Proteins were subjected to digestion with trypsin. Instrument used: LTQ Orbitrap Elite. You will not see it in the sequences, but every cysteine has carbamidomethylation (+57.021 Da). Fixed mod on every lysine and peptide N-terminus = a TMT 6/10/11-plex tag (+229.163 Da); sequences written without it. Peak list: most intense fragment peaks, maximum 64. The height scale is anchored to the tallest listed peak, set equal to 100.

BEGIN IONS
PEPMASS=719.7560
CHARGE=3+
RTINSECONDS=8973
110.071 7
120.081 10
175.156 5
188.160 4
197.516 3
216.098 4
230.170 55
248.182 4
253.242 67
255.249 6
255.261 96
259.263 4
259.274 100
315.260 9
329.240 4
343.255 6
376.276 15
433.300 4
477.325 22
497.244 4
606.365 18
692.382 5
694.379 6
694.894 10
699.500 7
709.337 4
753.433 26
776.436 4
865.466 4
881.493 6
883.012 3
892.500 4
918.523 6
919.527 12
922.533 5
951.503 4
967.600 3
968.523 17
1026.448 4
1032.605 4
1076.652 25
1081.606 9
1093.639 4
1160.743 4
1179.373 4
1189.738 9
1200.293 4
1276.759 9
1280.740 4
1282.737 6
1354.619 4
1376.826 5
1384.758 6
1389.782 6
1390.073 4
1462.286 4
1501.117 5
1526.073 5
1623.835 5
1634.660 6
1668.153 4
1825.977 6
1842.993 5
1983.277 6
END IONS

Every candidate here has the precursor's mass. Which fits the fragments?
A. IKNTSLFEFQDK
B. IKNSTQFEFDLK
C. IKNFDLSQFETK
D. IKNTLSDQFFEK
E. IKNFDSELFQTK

IKNFDLSQFETK, option C.

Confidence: very high, 99%
What each peak is:
- 120.081: imm F
- 230.170: cleaved tag
- 315.260: a1
- 343.255: b1
- 376.276: y1
- 477.325: y2
- 606.365: y3
- 753.433: y4
- 881.493: y5
- 951.503: y6-NH3
- 968.523: y6
- 1076.652: b5
- 1081.606: y7
- 1189.738: b6
- 1276.759: b7